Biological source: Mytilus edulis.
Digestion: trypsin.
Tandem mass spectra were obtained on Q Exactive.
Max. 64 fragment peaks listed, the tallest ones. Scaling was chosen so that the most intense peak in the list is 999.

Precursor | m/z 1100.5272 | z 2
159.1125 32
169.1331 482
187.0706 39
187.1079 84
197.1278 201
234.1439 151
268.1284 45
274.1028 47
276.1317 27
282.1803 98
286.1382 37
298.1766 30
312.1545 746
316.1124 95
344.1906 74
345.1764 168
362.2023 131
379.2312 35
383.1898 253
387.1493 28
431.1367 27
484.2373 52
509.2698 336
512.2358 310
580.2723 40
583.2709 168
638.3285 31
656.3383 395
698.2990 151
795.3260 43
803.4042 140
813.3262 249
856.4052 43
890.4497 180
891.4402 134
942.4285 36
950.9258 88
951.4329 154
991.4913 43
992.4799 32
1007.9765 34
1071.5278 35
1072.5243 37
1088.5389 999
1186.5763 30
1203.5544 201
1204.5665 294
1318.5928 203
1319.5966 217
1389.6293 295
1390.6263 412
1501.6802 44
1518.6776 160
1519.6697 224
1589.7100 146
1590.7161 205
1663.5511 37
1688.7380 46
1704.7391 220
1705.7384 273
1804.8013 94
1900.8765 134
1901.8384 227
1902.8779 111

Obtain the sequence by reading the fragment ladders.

A precursor at m/z 1100.5272 with charge 2+ means a neutral mass of 2199.040 Da.

y series, reading in from the C-terminus, initial value water plus a proton (19.018):
y2 234.1439: +215.1261 = a gap that could be K + S
y3 362.2023: +128.0584 = Q
y4 509.2698: +147.0675 = F
y5 656.3383: +147.0685 = F
y6 803.4042: +147.0659 = F
y7 890.4497: +87.0455 = S
y8 991.4913: +101.0416 = T
y9 1088.5389: +97.0476 = P
y10 1203.5544: +115.0155 = D
y11 1318.5928: +115.0384 = D
y12 1389.6293: +71.0365 = A
y13 1518.6776: +129.0483 = E
y14 1589.7100: +71.0324 = A
y15 1704.7391: +115.0291 = D
y17 1900.8765: +196.1374 = a gap that could be P + V
End of the y ladder to MH+: 299.17 = a gap that could be L/I + W

These steps get as far as [gap 299.17][gap 196.1374]DAEADDPTSFFFQ[gap 215.1261], leaving the gaps open.

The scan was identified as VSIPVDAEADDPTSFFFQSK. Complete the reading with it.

- VSI: calculated 299.185, observed 299.17
- PV: calculated 196.121, observed 196.1374
- SK: calculated 215.127, observed 215.1261
Whole peptide: calculated 2199.037 Da, measured 2199.040.

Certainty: 0.99
Ion assignments: 159.1125 -> a2 | 169.1331 -> PV-CO internal | 187.0706 -> DA internal | 187.1079 -> b2 | 197.1278 -> PV internal | 234.1439 -> y2 | 276.1317 -> FQ internal | 282.1803 -> b3-H2O | 286.1382 -> VDA internal | 298.1766 -> SIP internal | 312.1545 -> PVD internal | 316.1124 -> DAE internal | 344.1906 -> y3-H2O | 345.1764 -> y3-NH3 | 362.2023 -> y3 | 379.2312 -> b4-H2O | 383.1898 -> PVDA internal | 387.1493 -> DAEA internal | 431.1367 -> EADD internal | 509.2698 -> y4 | 512.2358 -> PVDAE internal | 580.2723 -> PTSFF internal | 583.2709 -> PVDAEA internal | 638.3285 -> y5-H2O | 656.3383 -> y5 | 803.4042 -> y6 | 890.4497 -> y7 | 942.4285 -> y17-NH3 2+ | 950.9258 -> y17 2+ | 951.4329 -> y17 2+ 13C | 991.4913 -> y8 | 1071.5278 -> y9-NH3 | 1072.5243 -> y9-NH3 13C | 1088.5389 -> y9 | 1203.5544 -> y10 | 1204.5665 -> y10 13C | 1318.5928 -> y11 | 1319.5966 -> y11 13C | 1389.6293 -> y12 | 1390.6263 -> y12 13C | 1518.6776 -> y13 | 1519.6697 -> y13 13C | 1589.7100 -> y14 | 1590.7161 -> y14 13C | 1704.7391 -> y15 | 1705.7384 -> y15 13C | 1900.8765 -> y17